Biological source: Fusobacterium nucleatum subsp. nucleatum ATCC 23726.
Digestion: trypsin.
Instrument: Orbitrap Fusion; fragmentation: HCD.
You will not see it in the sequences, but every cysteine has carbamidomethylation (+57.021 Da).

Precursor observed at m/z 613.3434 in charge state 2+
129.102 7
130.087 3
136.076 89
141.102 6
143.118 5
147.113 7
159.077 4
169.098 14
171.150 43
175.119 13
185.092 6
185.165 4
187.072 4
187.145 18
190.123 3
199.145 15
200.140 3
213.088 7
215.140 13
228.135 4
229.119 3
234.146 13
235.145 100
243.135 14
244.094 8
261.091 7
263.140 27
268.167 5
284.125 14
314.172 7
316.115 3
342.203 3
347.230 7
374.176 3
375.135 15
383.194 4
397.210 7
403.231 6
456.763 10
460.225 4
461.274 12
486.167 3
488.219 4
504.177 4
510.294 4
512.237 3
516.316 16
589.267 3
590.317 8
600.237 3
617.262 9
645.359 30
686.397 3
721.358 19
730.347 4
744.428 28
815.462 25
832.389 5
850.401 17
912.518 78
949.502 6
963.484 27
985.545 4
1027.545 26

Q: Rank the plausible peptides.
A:
1. VVDPAVEIVER (confidence 99%)

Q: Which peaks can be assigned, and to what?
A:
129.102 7 ?
130.087 3 ?
136.076 89 ?
141.102 6 ?
143.118 5 ?
147.113 7 ?
159.077 4 ?
169.098 14 ?
171.150 43 a2
175.119 13 y1
185.092 6 ?
185.165 4 ?
187.072 4 ?
187.145 18 ?
190.123 3 ?
199.145 15 b2
200.140 3 ?
213.088 7 ?
215.140 13 ?
228.135 4 ?
229.119 3 ?
234.146 13 ?
235.145 100 ?
243.135 14 ?
244.094 8 ?
261.091 7 ?
263.140 27 ?
268.167 5 int. PAV
284.125 14 int. DPA
314.172 7 b3
316.115 3 ?
342.203 3 int. VEI
347.230 7 ?
374.176 3 ?
375.135 15 ?
383.194 4 int. VDPA
397.210 7 int. PAVE
403.231 6 y3
456.763 10 y8(2+)
460.225 4 ?
461.274 12 ?
486.167 3 ?
488.219 4 ?
504.177 4 ?
510.294 4 int. PAVEI
512.237 3 ?
516.316 16 y4
589.267 3 ?
590.317 8 ?
600.237 3 ?
617.262 9 ?
645.359 30 y5
686.397 3 ?
721.358 19 ?
730.347 4 ?
744.428 28 y6
815.462 25 y7
832.389 5 ?
850.401 17 ?
912.518 78 y8
949.502 6 ?
963.484 27 ?
985.545 4 ?
1027.545 26 y9
Likely also present: YVLEMENISK, 2+, precursor 613.31. Ions: y1 147.113, y2 234.146, b2 263.140, y3 347.230, y4 461.274, y5 590.317, y6 721.358, y7 850.401, y8 963.484